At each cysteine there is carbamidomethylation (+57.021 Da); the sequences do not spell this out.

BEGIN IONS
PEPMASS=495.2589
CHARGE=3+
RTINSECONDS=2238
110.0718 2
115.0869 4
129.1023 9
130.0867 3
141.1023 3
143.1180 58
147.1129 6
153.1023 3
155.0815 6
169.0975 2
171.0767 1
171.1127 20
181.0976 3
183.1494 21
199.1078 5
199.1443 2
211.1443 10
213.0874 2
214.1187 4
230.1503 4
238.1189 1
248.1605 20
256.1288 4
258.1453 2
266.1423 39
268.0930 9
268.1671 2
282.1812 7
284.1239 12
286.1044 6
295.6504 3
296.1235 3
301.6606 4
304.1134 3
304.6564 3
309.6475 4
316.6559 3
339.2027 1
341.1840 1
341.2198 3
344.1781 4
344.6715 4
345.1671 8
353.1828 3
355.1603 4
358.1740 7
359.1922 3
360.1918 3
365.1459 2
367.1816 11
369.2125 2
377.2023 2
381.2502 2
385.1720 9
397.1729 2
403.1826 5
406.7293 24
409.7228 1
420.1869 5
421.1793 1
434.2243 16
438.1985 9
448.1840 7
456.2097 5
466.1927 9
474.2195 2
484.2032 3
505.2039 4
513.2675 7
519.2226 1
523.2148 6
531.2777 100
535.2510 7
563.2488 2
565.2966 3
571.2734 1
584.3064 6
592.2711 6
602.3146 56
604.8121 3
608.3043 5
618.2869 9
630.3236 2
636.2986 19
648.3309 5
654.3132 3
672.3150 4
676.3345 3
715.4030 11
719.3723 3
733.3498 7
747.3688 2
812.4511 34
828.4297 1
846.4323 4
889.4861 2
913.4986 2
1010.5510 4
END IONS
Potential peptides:
  GLSTDPTPIAPGETK (99%)
Mods: none; Molecular formula: C64H106N16O24; Calculated mass: 1482.7566 Da; Intensity explained: 72%; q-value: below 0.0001; Order not fixed by the main ion series: G1-L2
Peak assignments:
y1-H2O: 129.10
y1-NH3: 130.09
internal AP-CO: 141.10
a2: 143.12
y1: 147.11
b2-H2O: 153.10
internal PG: 155.08
internal AP: 169.10
b2: 171.11
internal PT-H2O: 181.10
internal PI-CO: 183.15
internal PT: 199.11
internal PI: 211.14
internal DP: 213.09
a3: 230.15
y2: 248.16
b3: 258.15
y5 2+: 266.14
internal PIA: 282.18
internal PGE: 284.12
internal STD-H2O: 286.10
y6 2+: 301.66
internal STD: 304.11
internal IAPG: 339.20
b4-H2O: 341.18
internal APGE: 355.16
b4: 359.19
y3: 377.20
internal PGET: 385.17
y8 2+: 406.73
y4: 434.22
b5-H2O: 456.21
b5: 474.22
y5-H2O: 513.27
y5: 531.28
internal PIAPGE: 565.30
b6: 571.27
y6-H2O: 584.31
y6: 602.31
y12-H2O 2+: 604.81
y13-H2O 2+: 648.33
b7-H2O: 654.31
b7: 672.32
y7: 715.40
y8: 812.45
y9: 913.50
y10: 1010.55

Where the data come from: Organism: Methylocystis hydrogenophila. Recorded for this sample: strain: SC2; material: cells. The protein sample was treated with trypsin for digestion. Instrument used: Q Exactive.